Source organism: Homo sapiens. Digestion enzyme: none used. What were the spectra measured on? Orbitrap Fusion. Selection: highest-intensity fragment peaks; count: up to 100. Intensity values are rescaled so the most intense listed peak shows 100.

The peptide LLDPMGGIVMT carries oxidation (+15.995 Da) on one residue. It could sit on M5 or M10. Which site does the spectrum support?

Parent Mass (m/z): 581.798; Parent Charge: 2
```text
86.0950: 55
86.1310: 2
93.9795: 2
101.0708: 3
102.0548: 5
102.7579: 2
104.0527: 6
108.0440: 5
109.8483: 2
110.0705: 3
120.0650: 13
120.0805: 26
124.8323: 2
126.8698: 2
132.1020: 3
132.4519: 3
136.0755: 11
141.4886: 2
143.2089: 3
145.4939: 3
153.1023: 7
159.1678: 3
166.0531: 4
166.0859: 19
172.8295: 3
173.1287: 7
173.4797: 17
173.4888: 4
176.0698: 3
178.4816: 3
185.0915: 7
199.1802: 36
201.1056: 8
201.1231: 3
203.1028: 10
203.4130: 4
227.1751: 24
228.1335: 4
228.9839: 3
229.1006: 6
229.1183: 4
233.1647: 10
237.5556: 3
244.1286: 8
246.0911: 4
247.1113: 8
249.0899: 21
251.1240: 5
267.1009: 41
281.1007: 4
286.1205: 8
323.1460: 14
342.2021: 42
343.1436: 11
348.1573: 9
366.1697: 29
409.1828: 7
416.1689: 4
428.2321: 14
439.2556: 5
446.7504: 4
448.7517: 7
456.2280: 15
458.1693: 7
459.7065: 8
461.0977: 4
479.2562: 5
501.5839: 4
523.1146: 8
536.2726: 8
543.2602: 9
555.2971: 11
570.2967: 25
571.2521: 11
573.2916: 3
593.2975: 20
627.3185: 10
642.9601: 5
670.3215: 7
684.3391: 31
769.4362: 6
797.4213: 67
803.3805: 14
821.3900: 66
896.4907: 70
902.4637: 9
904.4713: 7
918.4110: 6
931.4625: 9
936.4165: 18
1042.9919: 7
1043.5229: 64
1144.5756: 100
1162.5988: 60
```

Take y2 at 267.1009, b8 at 797.4213 and b9 at 896.4907: this evidence fits M10 and not M5. Answer: M10 (LLDPMGGIVM(+15.99)T).

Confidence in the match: near certain, 99%
Peaks accounted for: 86.0950 imm(L/I) | 102.0548 y1-H2O | 104.0527 imm(M) | 120.0650 y1 | 199.1802 a2 | 201.1056 int(PM-CO) | 201.1231 int(LD-CO) | 203.1028 y2-CH4SO | 227.1751 b2 | 228.1335 int(GGI) | 229.1006 int(PM) | 229.1183 int(LD) | 246.0911 int(MGG) | 247.1113 int(VM(+15.99)) | 249.0899 y2-H2O | 267.1009 y2 | 286.1205 int(PMG) | 342.2021 b3 | 343.1436 int(PMGG) | 348.1573 y3-H2O | 366.1697 y3 | 439.2556 b4 | 456.2280 int(PMGGI) | 479.2562 y4 | 536.2726 y5 | 555.2971 int(PMGGIV) | 570.2967 b5 | 593.2975 y6 | 627.3185 b6 | 684.3391 b7 | 797.4213 b8 | 803.3805 y8-H2O | 821.3900 y8 | 896.4907 b9 | 918.4110 y9-H2O | 936.4165 y9 | 1043.5229 b10